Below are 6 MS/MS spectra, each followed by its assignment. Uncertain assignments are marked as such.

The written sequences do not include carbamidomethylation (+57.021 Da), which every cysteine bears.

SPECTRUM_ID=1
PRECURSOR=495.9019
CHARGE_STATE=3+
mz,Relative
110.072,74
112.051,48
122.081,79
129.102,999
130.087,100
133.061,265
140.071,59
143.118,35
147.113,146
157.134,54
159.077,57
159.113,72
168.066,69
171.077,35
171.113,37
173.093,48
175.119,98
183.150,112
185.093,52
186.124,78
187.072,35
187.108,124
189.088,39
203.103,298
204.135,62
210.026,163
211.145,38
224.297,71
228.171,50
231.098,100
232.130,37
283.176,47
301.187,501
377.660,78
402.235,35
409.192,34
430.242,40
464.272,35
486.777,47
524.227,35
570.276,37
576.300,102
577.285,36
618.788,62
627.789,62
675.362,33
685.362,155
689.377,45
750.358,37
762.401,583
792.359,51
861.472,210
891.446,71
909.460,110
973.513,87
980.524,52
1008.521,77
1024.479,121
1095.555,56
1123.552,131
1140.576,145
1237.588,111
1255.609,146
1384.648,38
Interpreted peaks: 133.061 y1 +N, 232.130 y2 +V, 1140.576 y10, 1255.609 y11 +D, 1384.648 y12 +E, 231.098 b2 +TE, 377.660 b6++, 570.276 b10++, 627.789 b11++ +D, 1123.552 y10-NH3, 1237.588 y11-H2O, 618.788 b11-H2O++, 203.103 a2, 409.192 internal DHR, 110.072 immonium H
Peptide: TEDHRDISGKDVN - 0.99

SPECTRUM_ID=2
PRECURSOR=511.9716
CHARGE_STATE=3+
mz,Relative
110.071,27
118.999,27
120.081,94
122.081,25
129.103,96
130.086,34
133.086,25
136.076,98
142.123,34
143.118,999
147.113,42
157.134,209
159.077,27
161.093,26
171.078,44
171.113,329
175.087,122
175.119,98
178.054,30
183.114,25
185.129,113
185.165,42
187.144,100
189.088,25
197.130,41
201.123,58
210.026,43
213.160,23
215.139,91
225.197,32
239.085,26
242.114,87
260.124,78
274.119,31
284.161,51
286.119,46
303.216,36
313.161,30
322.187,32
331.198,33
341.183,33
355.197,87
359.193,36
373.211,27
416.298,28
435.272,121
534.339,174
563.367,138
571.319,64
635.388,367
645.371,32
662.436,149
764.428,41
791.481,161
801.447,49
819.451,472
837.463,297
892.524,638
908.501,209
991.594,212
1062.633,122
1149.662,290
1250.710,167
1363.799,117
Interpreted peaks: 147.113 y1 +K, 303.216 y2 +R, 416.298 y3 +L, 563.367 y4 +F, 662.436 y5 +V, 791.481 y6 +E, 892.524 y7 +T, 991.594 y8 +V, 1062.633 y9 +A, 1149.662 y10 +S, 1250.710 y11 +T, 1363.799 y12 +L, 171.113 b2 +AV, 129.103 y1-H2O, 130.086 y1-NH3, 143.118 a2, 159.077 internal SA, 161.093 internal TS-CO, 171.078 internal TS-H2O, 183.114 internal VT-H2O, 185.165 internal VL-CO, 187.144 internal LT-CO, 189.088 internal TS, 197.130 internal LT-H2O, 201.123 internal VT, 213.160 internal VL, 215.139 internal LT, 242.114 internal TSA-H2O, 260.124 internal TSA, 359.193 internal TSAV, 373.211 internal LTSA, 120.081 immonium F
Peptide: AVLTSAVTEVFLRK - 0.99

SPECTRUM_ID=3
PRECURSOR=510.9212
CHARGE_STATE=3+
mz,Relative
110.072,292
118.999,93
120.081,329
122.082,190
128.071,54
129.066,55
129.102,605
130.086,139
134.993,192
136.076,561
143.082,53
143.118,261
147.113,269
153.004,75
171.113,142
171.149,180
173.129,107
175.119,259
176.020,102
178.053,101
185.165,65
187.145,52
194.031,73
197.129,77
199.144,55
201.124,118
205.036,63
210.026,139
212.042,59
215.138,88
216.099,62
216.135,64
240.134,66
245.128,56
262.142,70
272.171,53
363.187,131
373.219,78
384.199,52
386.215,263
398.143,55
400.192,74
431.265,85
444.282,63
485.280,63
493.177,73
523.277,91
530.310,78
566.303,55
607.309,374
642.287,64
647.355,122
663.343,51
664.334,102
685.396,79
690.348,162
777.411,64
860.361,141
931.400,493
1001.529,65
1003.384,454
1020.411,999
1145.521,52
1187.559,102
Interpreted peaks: 147.113 y1 +K, 262.142 y2 +D, 363.187 y3 +T, 607.309 y5 +PF, 1145.521 y9, 171.113 b2 +VA, 664.334 b6, 777.411 b7 +L, 129.102 y1-H2O, 130.086 y1-NH3, 690.348 y6-CH4SO, 240.134 b3-H2O, 143.118 a2, 120.081 immonium F, 136.076 immonium Y
Peptide: VASKDYLM(ox)PFTDK - 0.99

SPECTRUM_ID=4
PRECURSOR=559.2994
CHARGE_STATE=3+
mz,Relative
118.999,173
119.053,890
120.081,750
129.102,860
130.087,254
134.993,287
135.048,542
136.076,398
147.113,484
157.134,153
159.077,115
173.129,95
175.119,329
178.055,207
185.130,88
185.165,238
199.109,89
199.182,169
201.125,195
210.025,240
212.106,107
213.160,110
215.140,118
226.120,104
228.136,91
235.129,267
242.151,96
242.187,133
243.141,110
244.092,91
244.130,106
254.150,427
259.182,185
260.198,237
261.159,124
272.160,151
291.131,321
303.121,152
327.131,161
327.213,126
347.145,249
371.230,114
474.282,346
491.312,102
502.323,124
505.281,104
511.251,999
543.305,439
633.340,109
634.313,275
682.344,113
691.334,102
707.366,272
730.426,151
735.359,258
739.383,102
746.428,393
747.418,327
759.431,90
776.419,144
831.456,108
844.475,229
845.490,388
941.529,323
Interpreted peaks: 147.113 y1 +K, 260.198 y2 +L, 502.323 y4 +IE, 844.475 y7 +NDI, 941.529 y8 +P, 327.213 b3 +RLG, 474.282 b4 +F, 634.313 b5 +C, 735.359 b6 +T, 129.102 y1-H2O, 130.087 y1-NH3, 242.187 y2-H2O, 371.230 y3-H2O, 707.366 a6, 327.131 internal PND, 682.344 internal PNDIIE, 120.081 immonium F
Peptide: RLGFCTPNDIIELK - 0.99

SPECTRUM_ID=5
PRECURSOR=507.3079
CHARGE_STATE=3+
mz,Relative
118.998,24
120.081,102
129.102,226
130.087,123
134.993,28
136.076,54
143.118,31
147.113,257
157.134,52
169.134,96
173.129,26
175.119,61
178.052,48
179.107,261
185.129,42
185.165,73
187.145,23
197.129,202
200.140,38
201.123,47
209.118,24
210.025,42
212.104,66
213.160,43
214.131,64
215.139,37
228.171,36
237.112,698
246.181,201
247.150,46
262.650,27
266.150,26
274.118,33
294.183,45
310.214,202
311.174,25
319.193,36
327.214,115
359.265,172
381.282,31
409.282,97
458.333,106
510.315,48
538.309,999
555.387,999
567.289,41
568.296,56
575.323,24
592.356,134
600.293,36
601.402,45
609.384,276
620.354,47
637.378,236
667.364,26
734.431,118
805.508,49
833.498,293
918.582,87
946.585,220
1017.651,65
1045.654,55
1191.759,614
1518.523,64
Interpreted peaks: 175.119 y1 +R, 637.378 b6, 319.193 b6++, 510.315 b10++, 214.131 y2-H2O, 620.354 b6-NH3, 609.384 a6
Peptide: QLAARPAVIVATPGR - 0.40

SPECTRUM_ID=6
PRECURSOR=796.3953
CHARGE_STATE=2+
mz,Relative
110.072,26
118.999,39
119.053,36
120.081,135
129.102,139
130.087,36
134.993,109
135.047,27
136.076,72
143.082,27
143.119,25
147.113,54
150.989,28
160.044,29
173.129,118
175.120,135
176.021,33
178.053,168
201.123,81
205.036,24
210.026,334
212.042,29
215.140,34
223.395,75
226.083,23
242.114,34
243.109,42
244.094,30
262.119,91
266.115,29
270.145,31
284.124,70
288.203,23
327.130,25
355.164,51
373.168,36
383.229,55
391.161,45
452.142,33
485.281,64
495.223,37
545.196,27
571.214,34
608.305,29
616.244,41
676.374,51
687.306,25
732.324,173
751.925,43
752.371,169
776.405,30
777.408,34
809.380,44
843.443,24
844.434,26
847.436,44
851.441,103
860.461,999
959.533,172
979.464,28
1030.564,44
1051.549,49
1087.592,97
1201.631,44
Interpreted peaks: 175.120 y1 +R, 288.203 y2 +L, 676.374 y5 +PYQ, 860.461 y7 +PS, 959.533 y8 +V, 1030.564 y9 +A, 1087.592 y10 +G, 1201.631 y11 +N, 262.119 b2 +FN, 391.161 b3 +E, 732.324 b7, 843.443 y7-NH3, 545.196 b5-NH3, 616.244 b6-NH3, 226.083 internal NE-H2O, 243.109 internal NGA, 244.094 internal NE, 120.081 immonium F, 136.076 immonium Y
Peptide: FNENGAVPSPYQLR - 0.99

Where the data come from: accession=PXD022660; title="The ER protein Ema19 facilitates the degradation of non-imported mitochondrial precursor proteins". Organisms in this study: Chlamydomonas reinhardtii and Saccharomyces cerevisiae. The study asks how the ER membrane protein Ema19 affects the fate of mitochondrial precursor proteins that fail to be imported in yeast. Digest: trypsin. Spectra from Q Exactive HF. These are deconvoluted peaks, so an ion of higher charge, the precursor included, can appear at its 1+ m/z.